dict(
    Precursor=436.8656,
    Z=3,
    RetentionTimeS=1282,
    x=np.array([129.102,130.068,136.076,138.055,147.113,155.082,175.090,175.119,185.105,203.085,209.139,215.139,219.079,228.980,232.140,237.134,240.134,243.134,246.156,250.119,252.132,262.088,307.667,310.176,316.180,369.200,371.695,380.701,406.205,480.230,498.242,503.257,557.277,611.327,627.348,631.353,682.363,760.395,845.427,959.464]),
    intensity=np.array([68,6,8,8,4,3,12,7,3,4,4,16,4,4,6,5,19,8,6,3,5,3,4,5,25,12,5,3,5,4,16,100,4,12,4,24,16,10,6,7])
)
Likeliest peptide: MAM(ox)NYAIEHGR, probability 0.55 or M(ox)AMNYAIEHGR, probability 0.45
Positional isomers that this scan does not fully resolve.
Ions assigned (first sequence): immonium Y 136.076, a2 175.090, y1 175.119, y3++ 185.105, b2 203.085, y2 232.140, y3 369.200, y4-H2O 480.230, y4 498.242, y5 611.327, y6 682.363, y7 845.427, y8 959.464

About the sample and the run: Sample conditions: organism: Metallosphaera javensis; material: whole cells; treatment: none (host monoculture). The proteins were cleaved with trypsin. Measured on Orbitrap Exploris 480 (HCD).